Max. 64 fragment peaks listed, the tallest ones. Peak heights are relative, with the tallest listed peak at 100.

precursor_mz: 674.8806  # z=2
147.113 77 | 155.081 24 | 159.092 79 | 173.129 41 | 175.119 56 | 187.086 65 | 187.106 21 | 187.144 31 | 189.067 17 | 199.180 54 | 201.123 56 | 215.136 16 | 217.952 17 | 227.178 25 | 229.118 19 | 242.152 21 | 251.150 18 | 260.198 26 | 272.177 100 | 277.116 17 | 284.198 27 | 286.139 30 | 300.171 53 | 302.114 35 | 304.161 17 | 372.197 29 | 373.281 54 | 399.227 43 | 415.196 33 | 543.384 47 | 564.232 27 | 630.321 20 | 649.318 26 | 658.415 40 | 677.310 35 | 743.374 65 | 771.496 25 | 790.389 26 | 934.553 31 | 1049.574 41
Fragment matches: 272.177 is a2; 159.092 is W immonium; 147.113 is y1; 201.123 is int ID-CO; 373.281 is y3; 300.171 is b2; 543.384 is y5; 1049.574 is y9; 658.415 is y6; 302.114 is int WD; 415.196 is b3; 934.553 is y8; 286.139 is int IDG; 284.198 is int GIL; 260.198 is y2; 771.496 is y7; 229.118 is int ID
Match: LWDYIDGILIK - high
Modified residues: none | Molecular formula: C66H101N13O17 | Calculated monoisotopic mass: 1347.7438 Da | Precursor error: +2.1 ppm | Bond coverage: 8 of 10 | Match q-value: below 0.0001 | Protein match: WD repeat-containing protein 75 (WDR75, Q8IWA0) | Protein's organism: Homo sapiens | Neutral mass: 1347.747 Da | Stretches of unproven order: L1-W2, G7-I8

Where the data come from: Sample from Homo sapiens. Experimental condition: material: cells; extract: streptavidin pull-down of biotinylated proteins. The enzyme used for digestion was trypsin. These spectra were measured on Q Exactive HF. Fragment m/z values are singly charged equivalents where a charge could be assigned, and as recorded otherwise.